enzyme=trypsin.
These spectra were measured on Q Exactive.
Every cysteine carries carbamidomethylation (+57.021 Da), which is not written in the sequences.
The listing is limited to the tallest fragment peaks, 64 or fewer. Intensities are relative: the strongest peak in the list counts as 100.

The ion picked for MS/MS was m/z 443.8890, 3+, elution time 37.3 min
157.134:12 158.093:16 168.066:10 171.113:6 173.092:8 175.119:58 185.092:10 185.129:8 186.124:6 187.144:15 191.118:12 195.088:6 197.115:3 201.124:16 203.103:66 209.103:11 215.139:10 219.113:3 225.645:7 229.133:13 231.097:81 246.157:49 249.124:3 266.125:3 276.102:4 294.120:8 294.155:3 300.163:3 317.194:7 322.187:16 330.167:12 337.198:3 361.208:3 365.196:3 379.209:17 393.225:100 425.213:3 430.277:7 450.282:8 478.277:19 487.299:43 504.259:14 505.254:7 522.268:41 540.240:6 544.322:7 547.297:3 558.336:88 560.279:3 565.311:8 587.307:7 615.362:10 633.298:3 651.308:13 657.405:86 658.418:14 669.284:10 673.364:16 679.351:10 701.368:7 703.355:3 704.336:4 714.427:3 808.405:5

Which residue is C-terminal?
R = arginine.

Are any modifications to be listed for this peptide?
The answer is no.

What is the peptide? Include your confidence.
{"LAHGVSNEEFAR": "very high"}

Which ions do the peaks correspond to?
y3 = 393.225, y1 = 175.119, y2 = 246.157, y4 = 522.268, b5 = 478.277, b4 = 379.209, b3 = 322.187, y1-NH3 = 158.093, y4-H2O = 504.259, y2-NH3 = 229.133, y5 = 651.308, a2 = 157.134, b7 = 679.351, a5 = 450.282, b6 = 565.311, b2 = 185.129, int HGV = 294.155, int AHG = 266.125, y5-H2O = 633.298, b6-H2O = 547.297, y3^2 = 197.115, int AHGV = 365.196
Another precursor seems to contribute: TEVAGLAAR [z=2] - b2 = 231.097, y3 = 317.194, b3 = 330.167, y4 = 430.277, y5 = 487.299, y6 = 558.336, y7 = 657.405